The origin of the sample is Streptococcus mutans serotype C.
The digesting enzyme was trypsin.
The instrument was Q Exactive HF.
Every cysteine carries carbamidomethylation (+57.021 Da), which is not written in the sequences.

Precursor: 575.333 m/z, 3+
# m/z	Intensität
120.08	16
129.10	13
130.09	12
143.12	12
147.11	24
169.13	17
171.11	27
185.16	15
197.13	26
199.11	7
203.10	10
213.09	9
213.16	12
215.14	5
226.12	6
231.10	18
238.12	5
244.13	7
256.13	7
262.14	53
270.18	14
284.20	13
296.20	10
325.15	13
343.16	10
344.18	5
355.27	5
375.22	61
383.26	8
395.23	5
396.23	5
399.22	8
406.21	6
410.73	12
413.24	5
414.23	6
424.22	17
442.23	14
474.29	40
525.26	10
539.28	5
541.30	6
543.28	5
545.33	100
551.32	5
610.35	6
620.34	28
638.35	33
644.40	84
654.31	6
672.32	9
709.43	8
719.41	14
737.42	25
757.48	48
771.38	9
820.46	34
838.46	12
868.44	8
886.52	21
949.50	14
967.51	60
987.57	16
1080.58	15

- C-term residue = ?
  Residue: lysine (K).

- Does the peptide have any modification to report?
  No, nothing to report.

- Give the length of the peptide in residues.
  17 residues in total.

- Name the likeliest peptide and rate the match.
  VPVPTGSVTELVAVLDK
Conf.: 90%
Other contenders: PVVPTGSVTELVAVLDK (confidence 5%)

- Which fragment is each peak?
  {"y1": 147.11, "y2": 262.14, "y3": 375.22, "y4": 474.29, "y5": 545.33, "y6": 644.40, "y7": 757.48, "y8": 886.52, "y9": 987.57, "b2": 197.13, "b3": 296.20, "b6": 551.32, "b7": 638.35, "b8": 737.42, "b9": 838.46, "b10": 967.51, "b11": 1080.58, "y1-H2O": 129.10, "y1-NH3": 130.09, "y2-H2O": 244.13, "b7-H2O": 620.34, "b8-H2O": 719.41, "b9-H2O": 820.46, "b10-H2O": 949.50, "a2": 169.13, "a7": 610.35, "a8": 709.43, "internal VA-CO": 143.12, "internal VA": 171.11, "internal LV-CO": 185.16, "internal PT": 199.11, "internal TE-CO": 203.10, "internal TE-H2O": 213.09, "internal LV": 213.16, "internal TE": 231.10, "internal PTG-H2O": 238.12, "internal PTG": 256.13, "internal VAV": 270.18, "internal LVA": 284.20, "internal PTGS": 343.16, "internal TEL": 344.18, "internal LVAV": 383.26, "internal PVPT": 395.23, "internal AVLD": 399.22, "internal ELVA": 413.24, "internal PTGSV": 442.23, "internal PVPTGS": 539.28, "internal PTGSVT": 543.28}

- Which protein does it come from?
  Glyceraldehyde-3-phosphate dehydrogenase (gapC, Q8DVV3), residues 237 to 253.

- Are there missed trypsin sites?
  No site was missed.

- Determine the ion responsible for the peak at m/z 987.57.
  The peak at m/z 987.57 comes from y9, that is, the last 9 residues (TELVAVLDK), charge 1+.

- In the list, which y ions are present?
  y1, y2, y3, y4, y5, y6, y7, y8 and y9.